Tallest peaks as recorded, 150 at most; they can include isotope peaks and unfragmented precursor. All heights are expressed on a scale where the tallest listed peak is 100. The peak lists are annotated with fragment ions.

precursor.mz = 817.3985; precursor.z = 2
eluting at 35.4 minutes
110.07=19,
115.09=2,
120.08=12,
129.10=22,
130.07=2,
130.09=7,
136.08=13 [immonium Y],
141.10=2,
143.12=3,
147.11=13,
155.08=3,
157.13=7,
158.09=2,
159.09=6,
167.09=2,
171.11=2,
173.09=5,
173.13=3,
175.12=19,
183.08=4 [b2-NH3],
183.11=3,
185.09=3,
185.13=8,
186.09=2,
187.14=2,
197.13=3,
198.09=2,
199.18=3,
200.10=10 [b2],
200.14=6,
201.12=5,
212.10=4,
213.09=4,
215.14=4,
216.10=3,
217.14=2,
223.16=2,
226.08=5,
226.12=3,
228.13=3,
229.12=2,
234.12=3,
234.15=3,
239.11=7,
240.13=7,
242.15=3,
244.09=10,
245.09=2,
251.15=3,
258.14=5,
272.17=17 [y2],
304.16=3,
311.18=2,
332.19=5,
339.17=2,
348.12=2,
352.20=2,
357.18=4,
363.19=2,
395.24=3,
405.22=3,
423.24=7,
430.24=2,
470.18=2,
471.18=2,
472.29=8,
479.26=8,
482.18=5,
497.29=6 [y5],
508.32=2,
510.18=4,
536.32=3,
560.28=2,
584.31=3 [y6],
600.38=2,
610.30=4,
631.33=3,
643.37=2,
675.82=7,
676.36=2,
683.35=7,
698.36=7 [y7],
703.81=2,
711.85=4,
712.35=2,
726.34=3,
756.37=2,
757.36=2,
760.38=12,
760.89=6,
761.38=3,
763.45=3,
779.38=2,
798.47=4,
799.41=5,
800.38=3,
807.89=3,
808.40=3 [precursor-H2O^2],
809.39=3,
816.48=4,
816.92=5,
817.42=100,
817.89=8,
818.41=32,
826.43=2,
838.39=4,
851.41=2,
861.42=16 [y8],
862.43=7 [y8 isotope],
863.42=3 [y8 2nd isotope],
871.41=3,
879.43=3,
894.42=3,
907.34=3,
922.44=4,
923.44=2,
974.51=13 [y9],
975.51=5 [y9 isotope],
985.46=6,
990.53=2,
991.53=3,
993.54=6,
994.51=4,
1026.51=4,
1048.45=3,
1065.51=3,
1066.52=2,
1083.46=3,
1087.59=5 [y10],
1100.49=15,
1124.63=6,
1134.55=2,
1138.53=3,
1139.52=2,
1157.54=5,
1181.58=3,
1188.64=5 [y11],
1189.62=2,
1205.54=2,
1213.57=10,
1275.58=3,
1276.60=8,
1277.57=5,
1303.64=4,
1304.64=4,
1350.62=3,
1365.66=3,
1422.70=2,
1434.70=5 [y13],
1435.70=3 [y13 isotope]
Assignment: AQMDTLLYNSPGARP (strong, 90%)
Chemical formula: C70H112N20O23S; Precursor mass error: -6.4 ppm; Share of listed intensity explained: 15%; Protein's organism: Homo sapiens; Observed mass: 1632.782 Da; Order not fixed by the main ion series: A1-Q2, M3-D4, P11-A13, R14-P15

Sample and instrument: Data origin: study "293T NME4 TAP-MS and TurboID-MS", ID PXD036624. The sample analysed here came from Homo sapiens. Experimental condition: strain: HEK293T; material: cells; treatment: bait: NME4. Protease used: trypsin. Spectra were recorded on Q Exactive HF using HCD fragmentation.